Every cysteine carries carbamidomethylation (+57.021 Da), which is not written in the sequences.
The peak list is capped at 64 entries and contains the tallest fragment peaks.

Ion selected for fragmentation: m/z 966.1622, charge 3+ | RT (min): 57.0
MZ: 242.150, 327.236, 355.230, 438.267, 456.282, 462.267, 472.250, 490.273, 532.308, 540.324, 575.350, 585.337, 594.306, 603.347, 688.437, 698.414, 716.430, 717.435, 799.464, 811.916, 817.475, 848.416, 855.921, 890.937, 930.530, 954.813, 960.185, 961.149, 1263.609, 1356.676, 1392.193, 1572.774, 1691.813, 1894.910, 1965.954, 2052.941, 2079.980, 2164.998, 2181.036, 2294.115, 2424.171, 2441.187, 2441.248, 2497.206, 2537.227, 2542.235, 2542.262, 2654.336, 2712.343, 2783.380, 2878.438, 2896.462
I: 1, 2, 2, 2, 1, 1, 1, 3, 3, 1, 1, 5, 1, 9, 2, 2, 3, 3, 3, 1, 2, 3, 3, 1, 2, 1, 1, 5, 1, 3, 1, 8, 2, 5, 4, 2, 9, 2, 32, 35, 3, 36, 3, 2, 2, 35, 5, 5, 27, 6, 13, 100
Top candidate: LAGLTFITNANAHPSNSEGACTAVVRPK (prob. 99%)
Modified residues: only the fixed ones
Calculated monoisotopic mass: 2895.4661 Da
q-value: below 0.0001
Protein: Complement component 5 (c5, A0A8C9XJE4)
Neutral mass: 2895.465 Da
Identified fragments: precursor (2896.462), y23 (2441.187), y24 (2542.235), y22 (2294.115), y21 (2181.036), y26 (2712.343), y20 (2079.980), b6 (603.347), y15 (1572.774), y27 (2783.380), y18 (1894.910), b6-H2O (585.337), y19 (1965.954), y26 2+ (1356.676), b8-H2O (799.464), b7 (716.430), y23-NH3 (2424.171), b5-H2O (438.267), b8 (817.475), b7-H2O (698.414), y16-H2O (1691.813), a7 (688.437), a4 (327.236), b25 (2497.206), b4 (355.230), y11 2+ (594.306), b5 (456.282), a6 (575.350), y17 2+ (890.937), b3 (242.150), y27 2+ (1392.193), b16 2+ (811.916)

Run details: Digestion: trypsin. Spectrometer: timsTOF Pro.